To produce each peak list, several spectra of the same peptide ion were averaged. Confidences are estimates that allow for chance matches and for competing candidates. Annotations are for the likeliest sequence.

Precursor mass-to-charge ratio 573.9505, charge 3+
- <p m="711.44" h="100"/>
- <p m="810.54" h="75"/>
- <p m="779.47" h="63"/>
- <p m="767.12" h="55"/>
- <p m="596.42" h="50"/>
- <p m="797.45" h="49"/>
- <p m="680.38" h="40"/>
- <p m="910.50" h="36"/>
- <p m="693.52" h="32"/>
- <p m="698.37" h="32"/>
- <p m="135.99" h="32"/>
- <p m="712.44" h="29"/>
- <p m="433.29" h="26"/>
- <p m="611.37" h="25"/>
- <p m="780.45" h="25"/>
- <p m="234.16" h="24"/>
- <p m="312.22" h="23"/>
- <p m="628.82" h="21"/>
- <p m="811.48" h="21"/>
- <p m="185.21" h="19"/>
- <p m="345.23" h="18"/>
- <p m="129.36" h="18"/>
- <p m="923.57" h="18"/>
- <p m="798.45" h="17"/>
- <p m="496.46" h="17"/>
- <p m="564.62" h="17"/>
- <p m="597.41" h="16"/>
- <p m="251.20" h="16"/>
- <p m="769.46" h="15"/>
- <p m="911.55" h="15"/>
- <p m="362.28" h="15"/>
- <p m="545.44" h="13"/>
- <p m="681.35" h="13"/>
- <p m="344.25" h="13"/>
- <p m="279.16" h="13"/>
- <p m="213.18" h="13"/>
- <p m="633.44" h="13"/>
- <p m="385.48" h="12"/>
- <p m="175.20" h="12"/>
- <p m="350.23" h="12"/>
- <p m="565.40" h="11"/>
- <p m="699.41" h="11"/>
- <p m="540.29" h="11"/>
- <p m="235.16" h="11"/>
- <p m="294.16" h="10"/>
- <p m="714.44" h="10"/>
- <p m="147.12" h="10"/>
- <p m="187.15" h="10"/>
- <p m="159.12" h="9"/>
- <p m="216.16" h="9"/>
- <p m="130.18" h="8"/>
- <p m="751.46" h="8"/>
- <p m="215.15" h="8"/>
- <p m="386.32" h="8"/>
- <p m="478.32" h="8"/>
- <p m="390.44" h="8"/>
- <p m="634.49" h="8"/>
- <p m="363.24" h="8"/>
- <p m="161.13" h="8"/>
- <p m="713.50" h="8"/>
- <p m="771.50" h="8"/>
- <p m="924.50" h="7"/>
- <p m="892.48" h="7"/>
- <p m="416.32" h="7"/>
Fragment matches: 135.99 [imm(Y)] | 147.12 [y1 or a2] | 175.20 [b2] | 234.16 [y2] | 294.16 [b3-18] | 312.22 [b3] | 344.25 [y3-18] | 345.23 [y3-17] | 362.28 [y3] | 390.44 [b8-18(2+)] | 416.32 [y4-17] | 433.29 [y4] | 496.46 [b10-18(2+)] | 540.29 [b5] | 596.42 [y5] | 597.41 [y5 13C] | 611.37 [b6] | 698.37 [b7] | 699.41 [b7 13C] | 711.44 [y6] | 712.44 [y6 13C] | 797.45 [b8] | 798.45 [b8 13C] | 810.54 [y7] | 811.48 [y7 13C] | 892.48 [b9-18] | 910.50 [b9] | 911.55 [b9 13C] | 923.57 [y8] | 924.50 [y8 13C]
Peptide call: SSHPMASVLVDYAQSK
How sure: 99%
Close rivals: none in contention
Calculated mass: 1718.8298 Da
Explained intensity: 57%
Bonds covered: 12 of 15

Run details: Sample organism: Zea mays. Fragmentation type: HCD. Fragment m/z values are accurate only to about 0.5.